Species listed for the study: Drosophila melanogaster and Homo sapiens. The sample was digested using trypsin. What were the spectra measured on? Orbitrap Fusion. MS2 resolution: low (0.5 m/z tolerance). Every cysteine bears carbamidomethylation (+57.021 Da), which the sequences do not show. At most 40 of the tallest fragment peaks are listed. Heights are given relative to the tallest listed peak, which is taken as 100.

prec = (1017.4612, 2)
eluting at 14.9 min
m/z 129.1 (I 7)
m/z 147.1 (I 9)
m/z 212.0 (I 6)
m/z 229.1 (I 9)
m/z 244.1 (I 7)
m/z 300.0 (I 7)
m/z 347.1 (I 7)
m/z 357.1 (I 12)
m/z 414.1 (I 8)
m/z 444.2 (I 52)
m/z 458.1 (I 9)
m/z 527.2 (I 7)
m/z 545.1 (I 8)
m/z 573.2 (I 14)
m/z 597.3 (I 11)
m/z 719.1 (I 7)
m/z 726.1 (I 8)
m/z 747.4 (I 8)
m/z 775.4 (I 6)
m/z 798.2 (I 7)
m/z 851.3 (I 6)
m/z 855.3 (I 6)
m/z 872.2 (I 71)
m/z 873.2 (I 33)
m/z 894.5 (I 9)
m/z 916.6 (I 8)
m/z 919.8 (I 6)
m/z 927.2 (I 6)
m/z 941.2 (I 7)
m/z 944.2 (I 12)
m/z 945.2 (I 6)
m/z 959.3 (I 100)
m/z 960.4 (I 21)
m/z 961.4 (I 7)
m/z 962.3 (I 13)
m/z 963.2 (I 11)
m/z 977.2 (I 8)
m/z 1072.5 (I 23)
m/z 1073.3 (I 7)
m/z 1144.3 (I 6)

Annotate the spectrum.
y_1 +K at 147.1, y_3 +AE at 347.1, y_4 +P at 444.2, y_5 +E at 573.2, y_7 +SD at 775.4, y_8 +P at 872.2, y_9 +S at 959.3, y_10 +I at 1072.5, b_2 +LD at 229.1, b_3 +Q at 357.1, b_4 +T at 458.1, b_5 +S at 545.1, b_7 +SD at 747.4, b_9 +SQ at 962.3, y_1-H2O at 129.1, y_8-NH3 at 855.3, y_17-H2O²⁺ at 894.5, b_5-H2O at 527.2, b_9-H2O at 944.2, a_7 at 719.1, y_8 isotope at 873.2, b_9-H2O isotope at 945.2, y_9 isotope at 960.4, y_10 isotope at 1073.3

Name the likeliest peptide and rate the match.
1. LDQTSSDSQISPSDEPAEK - confident, 99%

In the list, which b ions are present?
b2, b3, b4, b5, b7 and b9.